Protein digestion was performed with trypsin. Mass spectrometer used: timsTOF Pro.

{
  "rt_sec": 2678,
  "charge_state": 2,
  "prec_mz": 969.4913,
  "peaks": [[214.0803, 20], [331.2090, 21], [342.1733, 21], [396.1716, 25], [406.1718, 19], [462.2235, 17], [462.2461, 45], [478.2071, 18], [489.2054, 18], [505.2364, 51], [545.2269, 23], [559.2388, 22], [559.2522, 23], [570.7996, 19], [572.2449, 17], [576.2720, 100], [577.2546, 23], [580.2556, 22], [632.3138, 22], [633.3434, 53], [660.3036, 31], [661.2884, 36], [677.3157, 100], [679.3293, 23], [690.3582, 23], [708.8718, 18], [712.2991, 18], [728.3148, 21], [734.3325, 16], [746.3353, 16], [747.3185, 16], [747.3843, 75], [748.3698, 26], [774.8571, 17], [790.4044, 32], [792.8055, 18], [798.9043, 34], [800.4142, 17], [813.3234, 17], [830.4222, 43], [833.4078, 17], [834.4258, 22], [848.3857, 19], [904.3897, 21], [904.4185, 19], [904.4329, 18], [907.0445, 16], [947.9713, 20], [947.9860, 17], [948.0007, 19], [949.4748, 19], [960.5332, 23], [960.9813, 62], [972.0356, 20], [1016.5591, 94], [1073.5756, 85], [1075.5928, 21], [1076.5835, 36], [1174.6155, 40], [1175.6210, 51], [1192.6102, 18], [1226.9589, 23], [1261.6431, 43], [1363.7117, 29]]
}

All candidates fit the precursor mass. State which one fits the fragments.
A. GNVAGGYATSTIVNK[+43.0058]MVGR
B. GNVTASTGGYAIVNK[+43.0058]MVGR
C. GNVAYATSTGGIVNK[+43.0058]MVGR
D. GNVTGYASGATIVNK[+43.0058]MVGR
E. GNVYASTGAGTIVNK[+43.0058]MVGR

C
Ion types: b and y; matched: 7 for A, 5 for B, 14 for C, 5 for D and 6 for E.

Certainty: fairly confident, 90%
Ion assignments: {"y3": 331.2090, "b4": 342.1733, "y4": 462.2461, "b5": 505.2364, "b6-NH3": 559.2522, "b6": 576.2720, "y5": 633.3434, "b7": 677.3157, "b8-H2O": 746.3353, "b8-NH3": 747.3185, "y6": 747.3843, "y15^2": 798.9043, "y16^2": 834.4258, "b10-H2O": 904.4185, "precursor-NH3^2": 960.9813, "y9": 1016.5591, "y10": 1073.5756, "y11": 1174.6155, "y11 M+1": 1175.6210, "y12": 1261.6431}